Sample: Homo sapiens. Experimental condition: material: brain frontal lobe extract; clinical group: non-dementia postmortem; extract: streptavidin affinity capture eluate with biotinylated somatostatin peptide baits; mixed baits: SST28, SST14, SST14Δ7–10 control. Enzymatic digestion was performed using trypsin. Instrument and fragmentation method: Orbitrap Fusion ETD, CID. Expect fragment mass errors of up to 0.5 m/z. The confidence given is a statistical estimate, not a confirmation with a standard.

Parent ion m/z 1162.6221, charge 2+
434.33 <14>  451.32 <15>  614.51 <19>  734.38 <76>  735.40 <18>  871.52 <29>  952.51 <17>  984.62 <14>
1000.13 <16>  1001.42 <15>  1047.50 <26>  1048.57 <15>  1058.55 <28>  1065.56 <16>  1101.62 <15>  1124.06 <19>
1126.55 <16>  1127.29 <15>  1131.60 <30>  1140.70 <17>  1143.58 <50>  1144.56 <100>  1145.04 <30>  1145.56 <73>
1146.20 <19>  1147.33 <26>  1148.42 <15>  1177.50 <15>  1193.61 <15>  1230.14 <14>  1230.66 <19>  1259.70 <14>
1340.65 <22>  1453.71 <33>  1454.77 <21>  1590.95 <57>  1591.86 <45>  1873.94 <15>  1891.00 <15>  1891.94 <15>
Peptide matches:
* [iTRAQ8plex]-EAGGN[Deamidated]MSIQFLGTVYK[iTRAQ8plex] [98%]
Modifications: an iTRAQ 8-plex tag on the N-terminus, deamidation on N5 and an iTRAQ 8-plex tag on K16
Calculated monoisotopic mass: 2323.2343 Da
Mass error: -2.0 ppm
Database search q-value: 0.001
Source protein: Propionyl-CoA carboxylase alpha chain, mitochondrial (PCCA, P05165)
Measured neutral mass: 2323.230 Da
Residues whose order the peaks leave open: A2-N5, M6-S7, G12-V14
Peak annotations: y(1) (451.32) | y(2) (614.51) | y(5) (871.52) | y(6) (984.62) | y(7) (1131.60) | y(8) (1259.70) | y(11) (1590.95) | y(15) (1891.00) | b(5) (734.38) | b(7) (952.51) | b(8) (1065.56) | b(9) (1193.61) | b(10) (1340.65) | b(11) (1453.71) | b(15) (1873.94) | b(8)-H2O (1047.50) | b(1) or y(1)-NH3 (434.33) | b(5) M+1 (735.40) | b(8)-H2O M+1 (1048.57) | b(11) M+1 (1454.77) | y(11) M+1 (1591.86) | y(15) M+1 (1891.94)